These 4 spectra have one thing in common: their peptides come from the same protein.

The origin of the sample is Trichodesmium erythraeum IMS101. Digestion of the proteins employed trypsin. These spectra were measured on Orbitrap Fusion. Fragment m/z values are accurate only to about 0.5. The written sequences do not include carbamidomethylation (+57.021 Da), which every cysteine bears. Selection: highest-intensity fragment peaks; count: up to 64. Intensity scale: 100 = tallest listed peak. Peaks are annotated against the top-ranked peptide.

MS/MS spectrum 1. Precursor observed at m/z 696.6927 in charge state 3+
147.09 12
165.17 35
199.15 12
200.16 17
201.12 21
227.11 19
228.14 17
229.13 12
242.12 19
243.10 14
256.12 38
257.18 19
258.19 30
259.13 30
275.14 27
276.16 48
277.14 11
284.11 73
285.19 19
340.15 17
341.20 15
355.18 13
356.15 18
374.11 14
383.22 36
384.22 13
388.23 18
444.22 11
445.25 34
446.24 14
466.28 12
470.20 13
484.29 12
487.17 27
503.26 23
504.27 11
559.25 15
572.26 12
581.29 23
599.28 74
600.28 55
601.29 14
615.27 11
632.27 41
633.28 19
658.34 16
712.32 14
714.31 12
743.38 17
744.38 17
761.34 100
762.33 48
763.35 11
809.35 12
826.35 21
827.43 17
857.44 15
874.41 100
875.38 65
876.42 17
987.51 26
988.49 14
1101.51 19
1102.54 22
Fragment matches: {"y1 +K": 147.09, "y2 +Q": 275.14, "y3 +I": 388.23, "y4 +D": 503.26, "y5 +E": 632.27, "y6 +E": 761.34, "b2 +FQ": 276.16, "b4 +PW": 559.25, "b5 +V": 658.34, "y5-NH3": 615.27, "y6-H2O": 743.38, "b3-H2O": 355.18, "b3-NH3": 356.15, "b2-H2O or y2-NH3": 258.19, "y7-NH3 or b7-NH3": 857.44, "y7 or b7": 874.41, "y8 or b8": 987.51, "y9 or b9": 1101.51, "y5 13C": 633.28, "y6 13C": 762.33}
Plausible peptides:
1) FQPWVTDINILEEDIQK (99%)

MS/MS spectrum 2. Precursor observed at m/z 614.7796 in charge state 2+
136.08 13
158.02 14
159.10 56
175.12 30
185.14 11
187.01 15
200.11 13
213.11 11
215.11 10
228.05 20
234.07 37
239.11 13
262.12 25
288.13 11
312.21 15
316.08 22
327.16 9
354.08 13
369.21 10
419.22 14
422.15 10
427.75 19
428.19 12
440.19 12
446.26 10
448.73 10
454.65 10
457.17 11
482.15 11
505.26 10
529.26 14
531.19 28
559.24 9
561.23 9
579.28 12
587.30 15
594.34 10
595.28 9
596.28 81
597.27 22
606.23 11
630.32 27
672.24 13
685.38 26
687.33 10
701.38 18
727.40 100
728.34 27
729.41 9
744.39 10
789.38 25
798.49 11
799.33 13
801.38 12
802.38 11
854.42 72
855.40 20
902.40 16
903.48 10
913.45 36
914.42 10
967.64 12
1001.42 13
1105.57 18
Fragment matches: {"y1 +R": 175.12, "y2 +H": 312.21, "y5 +GQV": 596.28, "y6 +M": 727.40, "y7 +W": 913.45, "y7++": 457.17, "b2 +DA": 187.01, "b3 +E": 316.08, "y5-NH3": 579.28, "b6-H2O": 672.24, "b7-NH3": 801.38, "a3": 288.13, "y5 13C": 597.27, "y6 13C": 728.34, "y7 13C": 914.42}
Plausible peptides:
1) DAEWMGQVHR (98%)

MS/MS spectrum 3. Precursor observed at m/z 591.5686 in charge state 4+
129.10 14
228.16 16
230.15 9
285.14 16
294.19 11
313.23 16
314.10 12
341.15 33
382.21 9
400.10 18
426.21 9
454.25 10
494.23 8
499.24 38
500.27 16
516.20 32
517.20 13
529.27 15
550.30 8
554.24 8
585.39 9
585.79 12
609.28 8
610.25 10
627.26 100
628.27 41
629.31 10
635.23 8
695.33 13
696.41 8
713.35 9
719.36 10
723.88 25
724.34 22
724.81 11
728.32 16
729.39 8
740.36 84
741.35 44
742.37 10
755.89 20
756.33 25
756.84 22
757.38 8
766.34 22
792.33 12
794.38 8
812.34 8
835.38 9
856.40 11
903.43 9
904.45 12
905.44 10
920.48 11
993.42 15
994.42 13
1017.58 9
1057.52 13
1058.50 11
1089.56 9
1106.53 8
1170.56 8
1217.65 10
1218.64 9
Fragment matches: {"y2 +M(ox)K": 294.19, "y4 +AE": 494.23, "y7 +GQI": 792.33, "y8 +Q": 920.48, "y9 +H": 1057.52, "y9++": 529.27, "y10 +L": 1170.56, "y10++": 585.79, "y14++": 755.89, "y15++ +L": 812.34, "b2 +HF": 285.14, "b3 +D": 400.10, "b4 +V": 499.24, "b5 +Q": 627.26, "b6 +L": 740.36, "y1-H2O": 129.10, "y8-NH3": 903.43, "b3-H2O": 382.21, "b5-H2O": 609.28, "b5-NH3": 610.25, "b7-H2O": 835.38, "b4 13C": 500.27, "b5 13C": 628.27, "b6 13C": 741.35, "y9 13C": 1058.50}
Plausible peptides:
1) HFDVQLLGGIILHQGQIAEM(ox)K (99%)

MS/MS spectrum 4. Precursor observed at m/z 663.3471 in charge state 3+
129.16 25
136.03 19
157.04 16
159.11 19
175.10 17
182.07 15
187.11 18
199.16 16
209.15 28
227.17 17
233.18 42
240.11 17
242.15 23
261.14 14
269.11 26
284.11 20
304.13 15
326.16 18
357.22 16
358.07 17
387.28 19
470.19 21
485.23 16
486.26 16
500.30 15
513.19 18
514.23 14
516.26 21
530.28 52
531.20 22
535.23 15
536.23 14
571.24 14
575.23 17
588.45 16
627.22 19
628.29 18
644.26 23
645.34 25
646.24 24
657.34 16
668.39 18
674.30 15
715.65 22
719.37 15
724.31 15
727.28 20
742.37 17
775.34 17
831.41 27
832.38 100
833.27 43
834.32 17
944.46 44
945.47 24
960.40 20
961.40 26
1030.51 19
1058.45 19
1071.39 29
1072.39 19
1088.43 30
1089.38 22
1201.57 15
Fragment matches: {"y1 +R": 175.10, "y2 +E": 304.13, "y4 +PE": 530.28, "y5 +N": 644.26, "y6 +M": 775.34, "y7 +G": 832.38, "y8 +Q": 960.40, "y9 +Q": 1088.43, "y10 +I": 1201.57, "b2 +FL": 261.14, "b7": 674.30, "y4-NH3": 513.19, "y5-NH3": 627.22, "y9-NH3": 1071.39, "b5-H2O": 500.30, "a2": 233.18, "y4 13C": 531.20, "y7 13C": 833.27, "y9-NH3 13C": 1072.39, "y9 13C": 1089.38}
Plausible peptides:
1) FLGLSVGLIQQGMNPEER (99%)

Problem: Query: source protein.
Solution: Protein translocase subunit SecA (secA, Q10VW7).

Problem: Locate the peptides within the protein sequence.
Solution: FQPWVTDINILEEDIQK (17-33), HFDVQLLGGIILHQGQIAEMK (86-106), DAEWMGQVHR (142-151), FLGLSVGLIQQGMNPEER (152-169).

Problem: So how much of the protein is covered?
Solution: The peptides include 66 of the 936 residues of the protein (7%).